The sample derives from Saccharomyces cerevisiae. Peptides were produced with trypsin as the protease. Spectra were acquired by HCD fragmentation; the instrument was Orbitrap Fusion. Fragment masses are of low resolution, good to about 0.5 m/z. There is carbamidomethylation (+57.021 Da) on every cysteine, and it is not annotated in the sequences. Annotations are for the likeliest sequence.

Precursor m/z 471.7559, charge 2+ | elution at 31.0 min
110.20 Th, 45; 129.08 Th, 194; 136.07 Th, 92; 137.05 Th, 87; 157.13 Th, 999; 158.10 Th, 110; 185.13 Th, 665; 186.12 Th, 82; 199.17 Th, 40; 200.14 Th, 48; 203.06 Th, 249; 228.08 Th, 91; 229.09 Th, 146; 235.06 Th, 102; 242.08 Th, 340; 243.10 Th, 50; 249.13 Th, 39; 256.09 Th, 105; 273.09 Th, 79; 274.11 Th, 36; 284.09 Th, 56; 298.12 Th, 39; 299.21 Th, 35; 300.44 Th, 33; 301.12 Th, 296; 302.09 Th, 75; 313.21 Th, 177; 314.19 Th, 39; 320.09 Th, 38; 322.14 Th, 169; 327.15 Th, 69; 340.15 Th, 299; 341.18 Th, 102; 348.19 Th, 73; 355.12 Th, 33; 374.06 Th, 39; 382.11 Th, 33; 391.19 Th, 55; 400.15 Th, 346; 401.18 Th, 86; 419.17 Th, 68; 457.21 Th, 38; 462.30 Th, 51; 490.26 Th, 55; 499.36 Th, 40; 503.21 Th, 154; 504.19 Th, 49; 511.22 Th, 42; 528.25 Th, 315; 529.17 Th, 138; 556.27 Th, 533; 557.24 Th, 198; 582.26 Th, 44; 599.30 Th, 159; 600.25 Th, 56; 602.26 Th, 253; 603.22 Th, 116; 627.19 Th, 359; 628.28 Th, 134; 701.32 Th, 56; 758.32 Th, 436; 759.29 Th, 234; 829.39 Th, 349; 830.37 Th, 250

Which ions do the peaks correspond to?
y2 +PS (203.06), y3 +H (340.15), y4 +Y (503.21), y5 +V (602.26), y6 +V (701.32), y7 +G (758.32), y8 +A (829.39), b2 +IA (185.13), b3 +G (242.08), y3-H2O (322.14), a2 (157.13), a4 (313.21), imm Y (136.07), y4 13C (504.19), y7 13C (759.29)

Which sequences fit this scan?
- IAGVVYHPS | very high, 99%

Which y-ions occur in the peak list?
y2, y3, y4, y5, y6, y7 and y8.

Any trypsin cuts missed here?
None present.